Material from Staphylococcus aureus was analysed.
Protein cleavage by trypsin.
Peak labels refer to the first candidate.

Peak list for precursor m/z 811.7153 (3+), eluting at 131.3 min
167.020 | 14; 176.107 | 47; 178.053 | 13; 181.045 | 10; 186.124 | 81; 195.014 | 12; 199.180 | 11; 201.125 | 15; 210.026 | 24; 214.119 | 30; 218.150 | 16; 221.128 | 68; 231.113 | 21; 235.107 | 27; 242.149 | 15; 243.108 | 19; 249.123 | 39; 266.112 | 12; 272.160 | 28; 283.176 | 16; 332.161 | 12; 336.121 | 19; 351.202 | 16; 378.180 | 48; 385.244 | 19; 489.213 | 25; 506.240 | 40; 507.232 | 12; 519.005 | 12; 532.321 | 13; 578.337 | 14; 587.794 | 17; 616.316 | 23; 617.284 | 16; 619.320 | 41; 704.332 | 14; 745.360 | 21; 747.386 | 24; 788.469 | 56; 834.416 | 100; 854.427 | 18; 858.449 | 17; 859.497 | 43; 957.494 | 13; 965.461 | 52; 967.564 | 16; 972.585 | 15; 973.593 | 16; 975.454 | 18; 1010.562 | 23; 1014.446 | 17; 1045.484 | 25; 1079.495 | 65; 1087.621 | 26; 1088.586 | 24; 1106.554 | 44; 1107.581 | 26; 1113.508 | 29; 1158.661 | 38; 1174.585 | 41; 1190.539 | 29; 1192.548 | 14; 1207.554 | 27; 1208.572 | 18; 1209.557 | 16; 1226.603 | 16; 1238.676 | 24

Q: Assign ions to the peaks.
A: 218.150 = y2 +AK; 378.180 = y3 +C(cam); 506.240 = y4 +Q; 619.320 = y5 +L; 747.386 = y6 +Q; 834.416 = y7 +S; 965.461 = y8 +M; 1079.495 = y9 +N; 1207.554 = y10 +Q; 854.427 = y14^2; 249.123 = b2 +FT; 1014.446 = b8; 1113.508 = b9 +V; 1226.603 = b10 +L; 201.125 = y2-NH3; 489.213 = y4-NH3; 1190.539 = y10-NH3; 231.113 = b2-H2O; 332.161 = b3-H2O; 1208.572 = b10-H2O; 1209.557 = b10-NH3; 221.128 = a2; 242.149 = int. LQ; 243.108 = int. QN

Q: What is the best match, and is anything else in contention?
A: FTTDFNKC(cam)VLQNMSQLQC(cam)AK (very strong)

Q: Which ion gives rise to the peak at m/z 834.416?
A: m/z 834.416: y7, the last 7 residues (SQLQCAK), charge 1+.

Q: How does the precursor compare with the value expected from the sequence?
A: From the calculated m/z, 811.7168, an error of -1.9 ppm follows.

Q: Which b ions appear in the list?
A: b2, b8, b9 and b10.

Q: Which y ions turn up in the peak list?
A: y2, y3, y4, y5, y6, y7, y8, y9, y10 and y14.